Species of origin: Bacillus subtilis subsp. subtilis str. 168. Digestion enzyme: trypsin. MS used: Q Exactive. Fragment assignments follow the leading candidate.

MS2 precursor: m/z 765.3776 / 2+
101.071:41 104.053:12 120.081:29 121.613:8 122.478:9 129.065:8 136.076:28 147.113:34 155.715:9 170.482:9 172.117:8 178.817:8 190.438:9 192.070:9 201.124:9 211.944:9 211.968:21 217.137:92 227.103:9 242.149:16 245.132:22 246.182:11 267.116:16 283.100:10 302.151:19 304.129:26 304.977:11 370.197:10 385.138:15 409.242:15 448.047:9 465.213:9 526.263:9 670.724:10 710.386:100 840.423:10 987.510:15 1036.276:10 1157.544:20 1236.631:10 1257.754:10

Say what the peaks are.
147.11 y1, 246.18 y2, 409.24 y3, 710.39 y6, 245.13 b2, 217.14 a2, 227.10 internal EP, 242.15 internal LQ, 302.15 internal PGF, 465.21 internal PGFY, 101.07 Imm-Q, 104.05 Imm-M, 120.08 Imm-F, 136.08 Imm-Y

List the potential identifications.
MLQGNFEPGFYVK
Reliability: 0.99